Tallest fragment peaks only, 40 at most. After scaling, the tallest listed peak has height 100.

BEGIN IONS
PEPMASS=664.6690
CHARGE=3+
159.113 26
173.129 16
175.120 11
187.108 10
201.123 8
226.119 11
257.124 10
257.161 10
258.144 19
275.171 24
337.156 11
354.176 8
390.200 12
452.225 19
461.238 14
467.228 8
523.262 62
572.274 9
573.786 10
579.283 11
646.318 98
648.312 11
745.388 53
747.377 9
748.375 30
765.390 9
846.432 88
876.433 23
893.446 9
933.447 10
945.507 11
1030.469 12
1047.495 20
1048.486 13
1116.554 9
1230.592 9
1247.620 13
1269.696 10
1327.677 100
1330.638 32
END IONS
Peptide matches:
1. SVQHAPQQGNVTVGQADQK | 99%
Elemental formula: C82H134N28O30 | Calculated mass: 1990.9821 Da | Error: +1.6 ppm | Protein match: Methyltransferase (SMACR_09154, A0A8S8ZMA8) | Position in protein: 6-24 | Precursor neutral mass: 1990.985 Da
Explained peaks:
275.171,y2
390.200,y3
461.238,y4
646.318,y6
745.388,y7
846.432,y8
945.507,y9
1116.554,y11
187.108,b2
452.225,b4
523.262,b5
748.375,b7
876.433,b8
933.447,b9
467.228,b9(2+)
1047.495,b10
573.786,b11(2+)
1247.620,b12
257.161,y2-H2O
258.144,y2-NH3
572.274,y5-NH3
1030.469,b10-NH3
1230.592,b12-NH3
159.113,a2
173.129,int(VT-CO)
201.123,int(VT)
226.119,int(PQ)
257.124,int(QQ)
354.176,int(PQQ)

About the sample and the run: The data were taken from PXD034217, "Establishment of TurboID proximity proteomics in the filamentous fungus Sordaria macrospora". Material from Sordaria macrospora was analysed. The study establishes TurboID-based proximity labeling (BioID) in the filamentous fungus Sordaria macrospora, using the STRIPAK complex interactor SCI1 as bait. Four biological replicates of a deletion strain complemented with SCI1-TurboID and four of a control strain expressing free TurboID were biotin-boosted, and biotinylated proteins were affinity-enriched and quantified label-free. Sample conditions: material: mycelium; medium: Sordaria Westergaard's medium with 50 nM biotin and 40 mg/L arginine; time: 4 days growth; treatment: biotin boost 10 µM, 30 min; extract: biotin affinity purification (Strep-Tactin). Peptides were produced with trypsin as the protease. Instrument for these spectra: Q Exactive HF. Processing: isotope clusters collapsed and converted to charge 1; other peaks left as measured.